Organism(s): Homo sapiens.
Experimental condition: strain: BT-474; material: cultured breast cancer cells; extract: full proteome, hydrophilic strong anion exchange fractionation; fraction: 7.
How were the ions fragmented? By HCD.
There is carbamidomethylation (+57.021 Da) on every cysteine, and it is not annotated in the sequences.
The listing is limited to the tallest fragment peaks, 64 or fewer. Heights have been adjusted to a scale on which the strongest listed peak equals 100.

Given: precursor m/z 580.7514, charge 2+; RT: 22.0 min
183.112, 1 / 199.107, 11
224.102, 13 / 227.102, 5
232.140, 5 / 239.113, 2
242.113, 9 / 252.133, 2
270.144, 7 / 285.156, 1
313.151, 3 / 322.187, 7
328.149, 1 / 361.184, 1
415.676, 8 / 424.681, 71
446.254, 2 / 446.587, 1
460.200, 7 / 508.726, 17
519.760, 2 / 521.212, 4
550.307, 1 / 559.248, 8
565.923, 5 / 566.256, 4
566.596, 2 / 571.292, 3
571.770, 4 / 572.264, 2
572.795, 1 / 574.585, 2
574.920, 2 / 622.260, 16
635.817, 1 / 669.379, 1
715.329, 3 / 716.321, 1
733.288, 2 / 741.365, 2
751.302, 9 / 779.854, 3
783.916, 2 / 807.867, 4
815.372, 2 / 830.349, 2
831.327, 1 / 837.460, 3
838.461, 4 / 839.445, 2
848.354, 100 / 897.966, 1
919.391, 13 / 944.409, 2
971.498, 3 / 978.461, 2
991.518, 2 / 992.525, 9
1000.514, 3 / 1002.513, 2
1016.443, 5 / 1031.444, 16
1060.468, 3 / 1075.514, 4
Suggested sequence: (carb)-TPAPETCEGR
Certainty: near certain, 99%
Molecular formula: C45H73N15O19S; Cleavages seen: 8 of 9; From protein: Sialomucin core protein 24 (CD164, Q04900); Protein positions: 55-64; Species: Homo sapiens
Interpreted peaks: int(PE-CO) 199.11, b2-H2O 224.10, int(PE) 227.10, y2 232.14, b2 242.11, a3 285.16, b3 313.15, int(PET) 328.15, y3 361.18, y7-H2O(2+) 415.68, y7(2+) 424.68, y8(2+) 460.20, y9(2+) 508.73, y4 521.21, y5 622.26, y6-H2O 733.29, y6 751.30, y7-H2O 830.35, y7-NH3 831.33, y7 848.35, y8 919.39, y9 1016.44